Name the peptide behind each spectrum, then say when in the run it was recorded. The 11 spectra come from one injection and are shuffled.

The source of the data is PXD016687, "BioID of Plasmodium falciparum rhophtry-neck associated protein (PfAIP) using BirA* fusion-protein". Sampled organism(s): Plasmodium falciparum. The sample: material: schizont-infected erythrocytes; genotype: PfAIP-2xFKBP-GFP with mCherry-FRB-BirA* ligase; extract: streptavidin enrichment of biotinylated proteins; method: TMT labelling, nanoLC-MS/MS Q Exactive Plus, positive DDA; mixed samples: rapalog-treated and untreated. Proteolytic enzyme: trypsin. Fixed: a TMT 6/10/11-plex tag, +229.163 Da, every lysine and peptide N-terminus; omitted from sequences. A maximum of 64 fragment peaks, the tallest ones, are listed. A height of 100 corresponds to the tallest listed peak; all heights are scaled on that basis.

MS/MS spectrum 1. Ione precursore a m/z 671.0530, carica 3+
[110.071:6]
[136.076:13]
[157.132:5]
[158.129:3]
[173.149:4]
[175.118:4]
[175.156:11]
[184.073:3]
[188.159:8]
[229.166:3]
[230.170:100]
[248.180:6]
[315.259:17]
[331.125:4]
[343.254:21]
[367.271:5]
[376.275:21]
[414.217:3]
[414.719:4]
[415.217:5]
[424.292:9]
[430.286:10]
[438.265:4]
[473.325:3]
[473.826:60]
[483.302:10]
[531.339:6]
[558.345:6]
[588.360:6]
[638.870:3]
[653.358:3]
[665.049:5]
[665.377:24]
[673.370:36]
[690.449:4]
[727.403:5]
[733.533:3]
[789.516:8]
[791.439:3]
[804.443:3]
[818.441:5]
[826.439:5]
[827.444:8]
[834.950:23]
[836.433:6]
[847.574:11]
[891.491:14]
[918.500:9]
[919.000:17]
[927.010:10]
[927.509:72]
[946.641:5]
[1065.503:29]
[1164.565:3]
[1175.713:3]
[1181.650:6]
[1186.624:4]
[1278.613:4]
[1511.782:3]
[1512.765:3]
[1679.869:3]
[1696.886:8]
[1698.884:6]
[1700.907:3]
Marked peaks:
376.275 y1
733.533 y2
367.271 y2^2
847.574 y3
424.292 y3^2
946.641 y4
473.826 y4^2
531.339 y5^2
1175.713 y6
588.360 y6^2
727.403 y8^2
791.439 y9^2
834.950 y10^2
343.254 b1
430.286 b2
558.345 b3
673.370 b4
836.433 b5
1065.503 b7
1164.565 b8
1278.613 b9
818.441 b10^2
826.439 y10-NH3^2
315.259 a1
665.049 parent-H2O^3
665.377 parent-NH3^3
331.125 internal-SQD
136.076 Y immonium
230.170 cleaved tag
Best candidate: LSQDYNDVNKK (0.99)
tR = 47.4 min

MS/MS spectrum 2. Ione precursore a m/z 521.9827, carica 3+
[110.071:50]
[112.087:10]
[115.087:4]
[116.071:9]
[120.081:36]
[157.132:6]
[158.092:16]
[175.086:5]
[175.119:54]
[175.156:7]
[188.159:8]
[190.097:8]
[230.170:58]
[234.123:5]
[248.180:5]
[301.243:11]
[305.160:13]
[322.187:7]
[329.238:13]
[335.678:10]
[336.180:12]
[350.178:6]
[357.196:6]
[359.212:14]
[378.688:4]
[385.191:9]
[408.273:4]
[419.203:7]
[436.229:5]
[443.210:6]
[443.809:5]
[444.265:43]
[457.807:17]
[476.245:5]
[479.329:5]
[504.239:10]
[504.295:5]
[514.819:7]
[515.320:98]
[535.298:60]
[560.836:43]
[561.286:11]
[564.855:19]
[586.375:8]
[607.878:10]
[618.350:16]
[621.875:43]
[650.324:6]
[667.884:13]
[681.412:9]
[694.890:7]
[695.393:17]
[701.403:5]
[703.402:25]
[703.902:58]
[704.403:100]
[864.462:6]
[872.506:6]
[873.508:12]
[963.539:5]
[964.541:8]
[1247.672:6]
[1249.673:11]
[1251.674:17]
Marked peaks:
175.119 y1
322.187 y2
436.229 y3
535.298 y4
650.324 y5
504.295 y6^2
560.836 y7^2
618.350 y8^2
329.238 b1
444.265 b2
457.807 b4^2
515.320 b5^2
564.855 b6^2
621.875 b7^2
158.092 y1-NH3
305.160 y2-NH3
419.203 y3-NH3
301.243 a1
586.375 internal-DIK
701.403 internal-DIKD
112.087 R-NH3 immonium
120.081 F immonium
230.170 cleaved tag
Best candidate: VDIKDVNFR (0.99)
tR = 70.9 min

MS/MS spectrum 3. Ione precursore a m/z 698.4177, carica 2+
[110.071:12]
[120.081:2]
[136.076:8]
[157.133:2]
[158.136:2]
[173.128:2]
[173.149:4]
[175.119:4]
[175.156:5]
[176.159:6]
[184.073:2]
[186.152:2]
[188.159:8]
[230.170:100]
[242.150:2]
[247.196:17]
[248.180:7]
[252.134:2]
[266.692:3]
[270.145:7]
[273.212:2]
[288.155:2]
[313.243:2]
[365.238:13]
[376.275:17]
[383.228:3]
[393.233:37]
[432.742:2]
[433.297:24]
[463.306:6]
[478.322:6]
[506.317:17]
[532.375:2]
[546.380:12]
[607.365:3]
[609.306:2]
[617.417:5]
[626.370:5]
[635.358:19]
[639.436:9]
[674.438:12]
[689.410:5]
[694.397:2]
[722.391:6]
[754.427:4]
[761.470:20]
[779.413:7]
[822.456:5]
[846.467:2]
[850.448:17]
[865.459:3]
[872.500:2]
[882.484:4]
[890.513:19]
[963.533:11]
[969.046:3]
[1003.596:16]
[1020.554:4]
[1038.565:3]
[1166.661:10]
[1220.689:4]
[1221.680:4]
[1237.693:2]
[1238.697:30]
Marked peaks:
376.275 y1
433.297 y2
546.380 y3
617.417 y4
674.438 y5
761.470 y6
890.513 y7
1003.596 y8
393.233 b1
506.317 b2
635.358 b3
722.391 b4
779.413 b5
850.448 b6
963.533 b7
1020.554 b8
872.500 y7-H2O
365.238 a1
478.322 a2
607.365 a3
694.397 a4
822.456 a6
689.410 parent-H2O^2
242.150 internal-GAL
136.076 Y immonium
230.170 cleaved tag
Best candidate: YIESGALGK (0.99)
tR = 62.2 min

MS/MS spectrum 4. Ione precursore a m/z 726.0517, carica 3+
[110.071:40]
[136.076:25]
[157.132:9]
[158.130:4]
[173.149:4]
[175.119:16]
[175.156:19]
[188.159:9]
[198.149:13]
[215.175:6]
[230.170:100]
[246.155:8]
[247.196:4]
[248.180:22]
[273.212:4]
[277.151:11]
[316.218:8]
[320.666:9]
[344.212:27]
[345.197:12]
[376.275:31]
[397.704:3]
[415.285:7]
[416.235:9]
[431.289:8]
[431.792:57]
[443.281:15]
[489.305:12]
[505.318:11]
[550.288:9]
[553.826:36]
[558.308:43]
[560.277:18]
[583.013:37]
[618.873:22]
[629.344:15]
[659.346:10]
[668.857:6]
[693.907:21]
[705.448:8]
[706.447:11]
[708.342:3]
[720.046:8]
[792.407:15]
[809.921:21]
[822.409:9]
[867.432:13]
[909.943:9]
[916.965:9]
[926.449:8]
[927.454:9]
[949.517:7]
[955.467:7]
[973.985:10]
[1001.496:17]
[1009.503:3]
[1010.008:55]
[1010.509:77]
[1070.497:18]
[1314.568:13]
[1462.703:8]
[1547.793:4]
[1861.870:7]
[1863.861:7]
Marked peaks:
376.275 y1
505.318 y2
431.792 y3^2
489.305 y4^2
553.826 y5^2
1547.793 y8
809.921 y9^2
867.432 y10^2
916.965 y11^2
344.212 b1
443.281 b2
558.308 b3
629.344 b4
792.407 b5
955.467 b6
1070.497 b7
1314.568 b9
316.218 a1
415.285 a2
720.046 parent-H2O^3
136.076 Y immonium
230.170 cleaved tag
Best candidate: NVDAYYDEDKEK (0.99)
tR = 50.5 min

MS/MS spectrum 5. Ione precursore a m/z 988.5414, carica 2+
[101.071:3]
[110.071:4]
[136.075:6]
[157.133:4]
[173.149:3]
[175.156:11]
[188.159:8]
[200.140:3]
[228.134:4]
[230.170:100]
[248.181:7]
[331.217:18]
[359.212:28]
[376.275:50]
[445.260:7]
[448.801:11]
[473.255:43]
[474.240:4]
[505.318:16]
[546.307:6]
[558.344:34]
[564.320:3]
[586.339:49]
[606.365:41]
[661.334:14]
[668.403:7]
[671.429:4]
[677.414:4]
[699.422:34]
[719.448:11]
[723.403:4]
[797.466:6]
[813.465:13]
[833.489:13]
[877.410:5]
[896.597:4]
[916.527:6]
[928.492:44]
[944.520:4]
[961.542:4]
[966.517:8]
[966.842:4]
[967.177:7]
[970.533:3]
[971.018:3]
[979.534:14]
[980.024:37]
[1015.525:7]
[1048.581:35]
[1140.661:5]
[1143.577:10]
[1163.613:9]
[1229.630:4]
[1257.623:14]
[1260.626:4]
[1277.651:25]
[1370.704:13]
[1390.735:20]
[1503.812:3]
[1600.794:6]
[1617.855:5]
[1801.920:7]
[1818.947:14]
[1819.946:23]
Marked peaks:
376.275 y1
505.318 y2
606.365 y3
719.448 y4
833.489 y5
961.542 y6
1048.581 y7
1163.613 y8
1277.651 y9
1390.735 y10
1503.812 y11
1617.855 y12
359.212 b1
473.255 b2
586.339 b3
699.422 b4
813.465 b5
928.492 b6
1015.525 b7
1143.577 b8
1257.623 b9
1370.704 b10
1600.794 b12
944.520 y6-NH3
1260.626 y9-NH3
331.217 a1
445.260 a2
558.344 a3
671.429 a4
1229.630 a9
979.534 parent-H2O^2
980.024 parent-NH3^2
200.140 internal-NI-CO
228.134 internal-NI
101.071 Q immonium
230.170 cleaved tag
Best candidate: ENIINDSQNITEK (0.99)
tR = 65.3 min

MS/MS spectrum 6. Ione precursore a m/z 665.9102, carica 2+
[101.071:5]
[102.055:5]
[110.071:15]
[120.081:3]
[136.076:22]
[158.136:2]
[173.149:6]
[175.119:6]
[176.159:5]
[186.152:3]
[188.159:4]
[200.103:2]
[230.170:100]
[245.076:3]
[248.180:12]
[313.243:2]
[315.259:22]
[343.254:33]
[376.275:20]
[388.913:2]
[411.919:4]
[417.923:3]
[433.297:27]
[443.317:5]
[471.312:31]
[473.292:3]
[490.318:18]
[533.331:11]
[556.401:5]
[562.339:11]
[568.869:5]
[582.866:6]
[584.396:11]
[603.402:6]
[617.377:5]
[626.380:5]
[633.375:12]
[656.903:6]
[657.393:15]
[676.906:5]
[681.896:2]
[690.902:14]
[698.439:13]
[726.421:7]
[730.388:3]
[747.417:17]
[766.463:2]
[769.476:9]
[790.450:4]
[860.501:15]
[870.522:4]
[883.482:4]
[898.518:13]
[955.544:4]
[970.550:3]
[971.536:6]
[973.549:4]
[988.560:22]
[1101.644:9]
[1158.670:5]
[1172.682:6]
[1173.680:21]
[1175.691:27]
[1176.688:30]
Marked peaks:
376.275 y1
433.297 y2
562.339 y3
633.375 y4
747.417 y5
860.501 y6
988.560 y7
343.254 b1
471.312 b2
584.396 b3
698.439 b4
769.476 b5
898.518 b6
955.544 b7
730.388 y5-NH3
970.550 y7-H2O
971.536 y7-NH3
315.259 a1
443.317 a2
556.401 a3
870.522 a6
656.903 parent-H2O^2
657.393 parent-NH3^2
101.071 Q immonium
102.055 E immonium
230.170 cleaved tag
Best candidate: IQLNAEGK (0.99)
tR = 56.1 min

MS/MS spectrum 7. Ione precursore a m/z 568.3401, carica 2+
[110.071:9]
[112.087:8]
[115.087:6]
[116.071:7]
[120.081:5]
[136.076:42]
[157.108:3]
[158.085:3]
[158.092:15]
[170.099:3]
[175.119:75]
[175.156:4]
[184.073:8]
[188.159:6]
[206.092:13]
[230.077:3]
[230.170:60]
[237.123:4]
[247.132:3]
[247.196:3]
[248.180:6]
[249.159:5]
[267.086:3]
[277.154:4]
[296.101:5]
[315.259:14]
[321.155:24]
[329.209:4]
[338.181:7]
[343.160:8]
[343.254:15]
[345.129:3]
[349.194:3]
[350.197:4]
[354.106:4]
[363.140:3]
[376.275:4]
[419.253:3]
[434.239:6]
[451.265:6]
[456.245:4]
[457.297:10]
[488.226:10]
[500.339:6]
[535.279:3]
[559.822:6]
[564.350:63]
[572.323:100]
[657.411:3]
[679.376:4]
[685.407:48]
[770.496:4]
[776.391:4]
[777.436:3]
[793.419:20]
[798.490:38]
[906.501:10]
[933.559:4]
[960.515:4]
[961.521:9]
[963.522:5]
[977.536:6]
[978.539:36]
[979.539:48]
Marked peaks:
175.119 y1
338.181 y2
451.265 y3
564.350 y4
679.376 y5
793.419 y6
343.254 b1
457.297 b2
572.323 b3
685.407 b4
798.490 b5
157.108 y1-H2O
158.092 y1-NH3
321.155 y2-NH3
434.239 y3-NH3
776.391 y6-NH3
315.259 a1
657.411 a4
770.496 a5
559.822 parent-NH3^2
230.077 internal-ND
249.159 internal-LY-CO
277.154 internal-LY
343.160 internal-NDI
456.245 internal-NDIL
112.087 R-NH3 immonium
136.076 Y immonium
230.170 cleaved tag
Best candidate: INDILYR (0.99)
tR = 76.0 min

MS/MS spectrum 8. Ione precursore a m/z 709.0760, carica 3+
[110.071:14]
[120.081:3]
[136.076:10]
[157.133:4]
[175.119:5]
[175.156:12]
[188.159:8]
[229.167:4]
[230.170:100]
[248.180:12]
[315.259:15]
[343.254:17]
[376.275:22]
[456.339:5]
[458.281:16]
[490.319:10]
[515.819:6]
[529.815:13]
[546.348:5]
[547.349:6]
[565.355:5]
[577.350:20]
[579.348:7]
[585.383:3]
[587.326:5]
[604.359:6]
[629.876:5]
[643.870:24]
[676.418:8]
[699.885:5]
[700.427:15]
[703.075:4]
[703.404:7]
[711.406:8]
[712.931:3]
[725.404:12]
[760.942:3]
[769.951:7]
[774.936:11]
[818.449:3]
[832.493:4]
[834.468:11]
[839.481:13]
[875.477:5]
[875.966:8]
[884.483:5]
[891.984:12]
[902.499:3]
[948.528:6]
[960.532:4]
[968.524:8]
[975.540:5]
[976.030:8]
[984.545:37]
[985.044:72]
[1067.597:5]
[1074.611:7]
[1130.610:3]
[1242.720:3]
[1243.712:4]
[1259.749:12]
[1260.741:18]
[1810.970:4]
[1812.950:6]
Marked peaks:
376.275 y1
490.319 y2
577.350 y3
676.418 y4
839.481 y5
968.524 y6
1067.597 y7
712.931 y8^2
769.951 y9^2
834.468 y10^2
891.984 y11^2
343.254 b1
458.281 b2
587.326 b3
529.815 b5^2
579.348 b6^2
643.870 b7^2
725.404 b8^2
774.936 b9^2
818.449 b10^2
875.477 b11^2
760.942 y9-H2O^2
315.259 a1
703.075 parent-H2O^3
703.404 parent-NH3^3
136.076 Y immonium
230.170 cleaved tag
Best candidate: IDENKVEYVSNK (0.99)
tR = 62.4 min

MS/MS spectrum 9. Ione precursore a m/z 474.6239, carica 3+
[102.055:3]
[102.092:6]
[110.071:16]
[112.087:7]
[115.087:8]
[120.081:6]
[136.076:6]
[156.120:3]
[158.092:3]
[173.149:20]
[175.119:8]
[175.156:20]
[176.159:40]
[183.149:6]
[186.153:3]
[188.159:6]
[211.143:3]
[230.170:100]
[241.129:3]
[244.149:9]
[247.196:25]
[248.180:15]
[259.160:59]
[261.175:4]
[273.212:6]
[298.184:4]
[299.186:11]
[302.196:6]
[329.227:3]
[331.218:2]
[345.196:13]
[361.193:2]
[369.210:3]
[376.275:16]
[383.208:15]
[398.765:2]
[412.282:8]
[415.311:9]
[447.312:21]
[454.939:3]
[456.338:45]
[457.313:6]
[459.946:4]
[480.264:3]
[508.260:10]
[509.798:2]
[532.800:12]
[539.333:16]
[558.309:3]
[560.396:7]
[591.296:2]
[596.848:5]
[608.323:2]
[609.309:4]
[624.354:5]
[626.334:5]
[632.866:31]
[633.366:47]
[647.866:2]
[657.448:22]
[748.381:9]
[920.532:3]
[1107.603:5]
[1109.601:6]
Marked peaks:
376.275 y1
447.312 y2
560.396 y3
657.448 y4
329.227 y4^2
539.333 y7^2
345.196 b1
508.260 b2
609.309 b3
383.208 b4^2
398.765 y5-NH3^2
591.296 b3-H2O
748.381 b4-NH3
480.264 a2
112.087 R-NH3 immonium
136.076 Y immonium
230.170 cleaved tag
Best candidate: DYTRPLAK (0.99)
tR = 41.2 min

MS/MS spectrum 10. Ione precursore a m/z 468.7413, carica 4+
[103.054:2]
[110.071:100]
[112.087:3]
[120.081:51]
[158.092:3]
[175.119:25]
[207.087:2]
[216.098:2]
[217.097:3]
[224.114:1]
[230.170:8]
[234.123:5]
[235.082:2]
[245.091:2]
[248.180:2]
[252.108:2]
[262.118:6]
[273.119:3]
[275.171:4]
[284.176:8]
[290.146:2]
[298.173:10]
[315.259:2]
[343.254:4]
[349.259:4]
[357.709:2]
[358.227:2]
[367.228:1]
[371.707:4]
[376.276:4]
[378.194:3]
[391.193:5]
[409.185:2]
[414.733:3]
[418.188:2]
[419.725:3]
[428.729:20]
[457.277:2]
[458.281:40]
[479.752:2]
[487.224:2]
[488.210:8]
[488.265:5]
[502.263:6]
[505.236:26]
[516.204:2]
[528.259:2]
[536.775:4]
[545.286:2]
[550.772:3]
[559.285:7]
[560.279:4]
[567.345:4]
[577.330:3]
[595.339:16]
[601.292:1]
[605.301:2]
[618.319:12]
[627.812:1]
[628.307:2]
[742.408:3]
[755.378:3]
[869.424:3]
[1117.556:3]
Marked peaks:
175.119 y1
290.146 y2
391.193 y3
505.236 y4
618.319 y5
755.378 y6
378.194 y6^2
869.424 y7
343.254 b1
458.281 b2
595.339 b3
298.173 b3^2
742.408 b4
371.707 b4^2
428.729 b5^2
502.263 b6^2
1117.556 b7
559.285 b7^2
627.812 b8^2
158.092 y1-NH3
273.119 y2-NH3
487.224 y4-H2O
488.210 y4-NH3
601.292 y5-NH3
577.330 b3-H2O
419.725 b5-H2O^2
550.772 b7-NH3^2
315.259 a1
567.345 a3
216.098 internal-NT
224.114 internal-NH-CO
234.123 internal-FN-CO
252.108 internal-NH
262.118 internal-FN
409.185 internal-FNF
110.071 H immonium
112.087 R-NH3 immonium
120.081 F immonium
230.170 cleaved tag
Best candidate: IDHFNFNHLNTDR (0.99)
tR = 61.9 min

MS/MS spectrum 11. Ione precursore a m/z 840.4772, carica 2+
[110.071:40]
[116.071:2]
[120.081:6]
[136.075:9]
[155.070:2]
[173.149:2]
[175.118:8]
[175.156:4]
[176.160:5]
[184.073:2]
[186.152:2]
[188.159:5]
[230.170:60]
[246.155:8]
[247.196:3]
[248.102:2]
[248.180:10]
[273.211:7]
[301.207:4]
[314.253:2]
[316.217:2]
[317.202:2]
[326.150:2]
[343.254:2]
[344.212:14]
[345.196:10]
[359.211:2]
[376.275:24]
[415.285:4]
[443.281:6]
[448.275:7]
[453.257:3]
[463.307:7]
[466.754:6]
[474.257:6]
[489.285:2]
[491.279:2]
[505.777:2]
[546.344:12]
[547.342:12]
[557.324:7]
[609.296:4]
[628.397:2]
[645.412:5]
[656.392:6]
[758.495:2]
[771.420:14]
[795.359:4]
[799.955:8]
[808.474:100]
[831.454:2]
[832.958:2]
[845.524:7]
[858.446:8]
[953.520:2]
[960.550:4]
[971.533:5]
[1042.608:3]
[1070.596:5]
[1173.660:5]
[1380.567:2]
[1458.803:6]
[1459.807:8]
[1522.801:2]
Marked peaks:
376.275 y1
463.307 y2
344.212 b1
443.281 b2
557.324 b3
656.392 b4
771.420 b5
858.446 b6
971.533 b7
1070.596 b8
546.344 y3-CH4SO
645.412 y4-CH4SO
758.495 y5-CH4SO
845.524 y6-CH4SO
960.550 y7-CH4SO
1173.660 y9-CH4SO
953.520 b7-H2O
316.217 a1
415.285 a2
628.397 a4
1042.608 a8
808.474 parent-CH4SO^2
230.170 cleaved tag
Best candidate: NVNVDSIVM(ox)SK (0.99)
tR = 74.5 min